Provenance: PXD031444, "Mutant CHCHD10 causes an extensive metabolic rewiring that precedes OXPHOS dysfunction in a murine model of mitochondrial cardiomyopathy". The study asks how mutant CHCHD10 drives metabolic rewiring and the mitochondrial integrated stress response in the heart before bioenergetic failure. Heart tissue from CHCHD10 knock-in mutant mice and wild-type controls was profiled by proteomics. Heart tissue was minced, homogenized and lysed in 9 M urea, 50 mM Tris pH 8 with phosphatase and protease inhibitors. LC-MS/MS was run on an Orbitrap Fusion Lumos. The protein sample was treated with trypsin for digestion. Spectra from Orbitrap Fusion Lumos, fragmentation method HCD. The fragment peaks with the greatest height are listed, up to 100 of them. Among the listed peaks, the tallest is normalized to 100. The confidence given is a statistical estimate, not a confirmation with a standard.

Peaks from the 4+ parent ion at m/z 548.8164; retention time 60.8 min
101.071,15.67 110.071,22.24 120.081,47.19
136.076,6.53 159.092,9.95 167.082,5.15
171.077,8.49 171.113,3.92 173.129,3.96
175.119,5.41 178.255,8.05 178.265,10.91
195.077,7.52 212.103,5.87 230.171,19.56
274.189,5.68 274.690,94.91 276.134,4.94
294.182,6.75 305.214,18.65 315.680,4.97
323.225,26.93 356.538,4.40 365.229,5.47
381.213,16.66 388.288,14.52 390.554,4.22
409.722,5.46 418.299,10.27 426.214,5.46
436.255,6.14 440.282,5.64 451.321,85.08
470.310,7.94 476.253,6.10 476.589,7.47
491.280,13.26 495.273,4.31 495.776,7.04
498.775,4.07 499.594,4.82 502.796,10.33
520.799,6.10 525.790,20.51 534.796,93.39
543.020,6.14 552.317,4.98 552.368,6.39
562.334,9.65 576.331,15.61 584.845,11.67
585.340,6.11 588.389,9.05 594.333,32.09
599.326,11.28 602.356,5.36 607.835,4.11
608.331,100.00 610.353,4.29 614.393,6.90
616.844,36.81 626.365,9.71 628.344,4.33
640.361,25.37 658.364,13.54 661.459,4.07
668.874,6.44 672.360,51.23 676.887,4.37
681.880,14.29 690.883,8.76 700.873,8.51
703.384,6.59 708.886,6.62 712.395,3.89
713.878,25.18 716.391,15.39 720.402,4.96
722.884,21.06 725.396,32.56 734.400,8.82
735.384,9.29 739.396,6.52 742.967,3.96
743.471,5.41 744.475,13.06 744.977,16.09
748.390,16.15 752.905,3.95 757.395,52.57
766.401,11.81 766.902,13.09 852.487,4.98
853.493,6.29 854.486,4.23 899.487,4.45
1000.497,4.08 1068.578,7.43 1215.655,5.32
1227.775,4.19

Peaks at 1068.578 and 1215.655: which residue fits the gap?
The residue matching the gap of 147.077 is phenylalanine (F), residue mass 147.068.

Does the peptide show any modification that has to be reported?
Yes, it is modified: a TMTpro tag on the N-terminus, oxidation on M3 and a TMTpro tag on K13.

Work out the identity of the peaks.
451.32 -> y1 +K(tmtpro); 274.69 -> y2++ +P; 661.46 -> y3 +L; 491.28 -> b5++; 1068.58 -> b6 +S; 534.80 -> b6++; 1215.66 -> b7 +F; 608.33 -> b7++; 672.36 -> b8++ +Q; 722.88 -> b9++ +T; 766.40 -> b10++ +S; 525.79 -> b6-H2O++; 599.33 -> b7-H2O++; 713.88 -> b9-H2O++; 757.40 -> b10-H2O++; 276.13 -> FQ internal; 101.07 -> immonium Q; 120.08 -> immonium F; 136.08 -> immonium Y; 305.21 -> tag ion; 766.90 -> b10++ 13C

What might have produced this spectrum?
(tmtpro)-RPM(ox)LYSFQTSLPK(tmtpro)
Confidence: 99%
Could also be: none close

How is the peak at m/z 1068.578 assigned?
Peak at m/z 1068.578, assigned b6: the first 6 residues (RPMLYS), charge 1+.

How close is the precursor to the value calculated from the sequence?
The error is +2.0 ppm relative to the theoretical m/z of 548.8153.